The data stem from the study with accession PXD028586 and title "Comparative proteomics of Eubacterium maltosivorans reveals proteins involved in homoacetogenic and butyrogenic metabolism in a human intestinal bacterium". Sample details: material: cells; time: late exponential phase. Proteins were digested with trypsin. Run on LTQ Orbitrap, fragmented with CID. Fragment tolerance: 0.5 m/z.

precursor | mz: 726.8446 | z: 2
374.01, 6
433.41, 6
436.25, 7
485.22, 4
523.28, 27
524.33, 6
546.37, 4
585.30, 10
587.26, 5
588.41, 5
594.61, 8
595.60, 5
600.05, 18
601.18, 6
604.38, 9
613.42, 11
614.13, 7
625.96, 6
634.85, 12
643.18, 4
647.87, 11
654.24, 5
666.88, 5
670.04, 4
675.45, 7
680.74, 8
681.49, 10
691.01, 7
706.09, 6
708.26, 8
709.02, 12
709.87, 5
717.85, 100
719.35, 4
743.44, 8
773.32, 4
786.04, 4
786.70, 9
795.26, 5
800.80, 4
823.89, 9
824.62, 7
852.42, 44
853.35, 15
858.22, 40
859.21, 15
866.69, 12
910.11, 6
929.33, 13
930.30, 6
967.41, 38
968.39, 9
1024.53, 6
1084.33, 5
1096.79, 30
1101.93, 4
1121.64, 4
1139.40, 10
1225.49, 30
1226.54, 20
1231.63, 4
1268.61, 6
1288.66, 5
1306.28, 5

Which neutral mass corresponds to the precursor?
1451.675 Da. Working: subtract the proton mass 1.00728 from the m/z, then multiply by 2.

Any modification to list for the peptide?
No modification to report.

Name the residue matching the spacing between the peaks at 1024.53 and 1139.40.
gap=114.87; residue=aspartate (D); residue mass=115.03

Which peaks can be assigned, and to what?
y7 at 795.26 | y9 +TA at 967.41 | y10 +G at 1024.53 | y11 +D at 1139.40 | y12 +E at 1268.61 | y12^2 at 634.85 | b6 at 587.26 | b8 +AD at 773.32 | b11-H2O at 1084.33 | b13-H2O at 1288.66 | precursor-H2O^2 at 717.85 | y9 13C at 968.39

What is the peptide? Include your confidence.
ALEDGTADSLEGFK [95%]

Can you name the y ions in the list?
y7, y9, y10, y11 and y12.